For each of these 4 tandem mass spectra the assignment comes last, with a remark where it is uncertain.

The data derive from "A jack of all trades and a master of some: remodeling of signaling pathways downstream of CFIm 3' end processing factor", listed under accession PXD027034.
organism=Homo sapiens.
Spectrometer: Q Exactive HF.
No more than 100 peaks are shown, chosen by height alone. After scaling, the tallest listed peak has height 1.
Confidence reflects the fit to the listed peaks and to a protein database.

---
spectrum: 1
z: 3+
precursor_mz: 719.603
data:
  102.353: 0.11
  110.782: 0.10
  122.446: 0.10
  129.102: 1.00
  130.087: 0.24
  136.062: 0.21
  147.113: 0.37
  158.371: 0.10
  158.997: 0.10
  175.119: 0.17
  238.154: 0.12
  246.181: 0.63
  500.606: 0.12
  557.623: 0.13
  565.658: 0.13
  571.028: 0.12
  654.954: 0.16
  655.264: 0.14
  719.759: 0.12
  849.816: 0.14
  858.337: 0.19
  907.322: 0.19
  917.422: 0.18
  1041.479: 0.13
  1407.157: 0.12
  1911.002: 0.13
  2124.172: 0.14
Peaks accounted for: nothing assigned
Possible identities: unassigned

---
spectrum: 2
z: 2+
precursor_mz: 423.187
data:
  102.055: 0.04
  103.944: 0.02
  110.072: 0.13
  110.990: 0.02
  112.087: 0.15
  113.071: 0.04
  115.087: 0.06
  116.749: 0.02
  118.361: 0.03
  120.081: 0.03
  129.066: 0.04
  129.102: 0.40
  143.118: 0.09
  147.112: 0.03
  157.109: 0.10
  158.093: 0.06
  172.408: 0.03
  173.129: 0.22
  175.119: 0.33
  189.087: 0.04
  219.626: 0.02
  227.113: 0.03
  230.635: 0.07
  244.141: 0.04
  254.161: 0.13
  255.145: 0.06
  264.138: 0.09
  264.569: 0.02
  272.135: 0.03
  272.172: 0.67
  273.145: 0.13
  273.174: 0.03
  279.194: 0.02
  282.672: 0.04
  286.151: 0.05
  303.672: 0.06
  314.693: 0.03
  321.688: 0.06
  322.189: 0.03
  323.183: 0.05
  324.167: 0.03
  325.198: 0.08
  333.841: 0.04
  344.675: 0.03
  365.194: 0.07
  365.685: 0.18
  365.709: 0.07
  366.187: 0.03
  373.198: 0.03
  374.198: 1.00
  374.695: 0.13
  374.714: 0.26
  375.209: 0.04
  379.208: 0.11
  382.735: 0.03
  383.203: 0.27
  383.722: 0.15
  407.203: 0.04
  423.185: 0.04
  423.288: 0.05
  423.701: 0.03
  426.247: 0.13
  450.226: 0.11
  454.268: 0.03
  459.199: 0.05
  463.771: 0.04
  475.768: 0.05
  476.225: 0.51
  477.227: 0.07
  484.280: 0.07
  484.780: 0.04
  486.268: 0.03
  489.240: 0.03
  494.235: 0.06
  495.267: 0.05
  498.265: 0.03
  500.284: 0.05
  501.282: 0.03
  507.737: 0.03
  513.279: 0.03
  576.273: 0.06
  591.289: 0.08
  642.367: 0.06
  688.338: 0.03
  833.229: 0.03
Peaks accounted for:
175.119	y1
272.172	y2
157.109	y1-18
158.093	y1-17
254.161	y2-18
255.145	y2-17
325.198	y3-18
426.247	y4-98
476.225	b5-98
374.198	precursor-98^2
423.185	precursor^2
110.072	immonium H
112.087	immonium R-17
273.174	y2 iso1
374.695	precursor-98^2 iso1
477.227	b5-98 iso1
Possible identities: {"SPHT(ph)APR": "more likely than not", "S(ph)PHTAPR": "less likely"}

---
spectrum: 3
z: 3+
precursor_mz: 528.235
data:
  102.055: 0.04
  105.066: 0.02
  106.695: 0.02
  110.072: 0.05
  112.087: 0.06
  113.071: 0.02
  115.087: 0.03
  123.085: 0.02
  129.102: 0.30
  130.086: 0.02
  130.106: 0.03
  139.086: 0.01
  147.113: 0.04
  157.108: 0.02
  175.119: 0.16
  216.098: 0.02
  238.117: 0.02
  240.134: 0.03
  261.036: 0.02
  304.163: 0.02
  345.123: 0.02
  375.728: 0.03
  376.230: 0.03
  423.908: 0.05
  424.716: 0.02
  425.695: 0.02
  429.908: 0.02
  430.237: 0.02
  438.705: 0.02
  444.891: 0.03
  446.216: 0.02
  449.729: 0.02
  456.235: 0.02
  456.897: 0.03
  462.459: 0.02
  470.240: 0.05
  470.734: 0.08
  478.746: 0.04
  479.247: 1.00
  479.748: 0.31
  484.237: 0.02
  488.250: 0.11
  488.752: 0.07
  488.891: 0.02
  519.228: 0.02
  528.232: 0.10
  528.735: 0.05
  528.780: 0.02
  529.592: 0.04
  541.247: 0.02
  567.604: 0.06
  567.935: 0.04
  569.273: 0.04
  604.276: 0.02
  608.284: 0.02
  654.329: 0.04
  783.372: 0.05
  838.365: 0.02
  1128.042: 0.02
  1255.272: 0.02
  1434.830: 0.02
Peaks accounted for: nothing assigned
Possible identities: no confident match

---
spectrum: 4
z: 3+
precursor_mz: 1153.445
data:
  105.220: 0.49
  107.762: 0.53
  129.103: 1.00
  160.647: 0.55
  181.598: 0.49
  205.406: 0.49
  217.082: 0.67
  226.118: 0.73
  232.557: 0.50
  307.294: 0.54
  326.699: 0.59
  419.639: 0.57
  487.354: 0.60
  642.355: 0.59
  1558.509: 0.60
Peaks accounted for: nothing assigned
Possible identities: no reliable match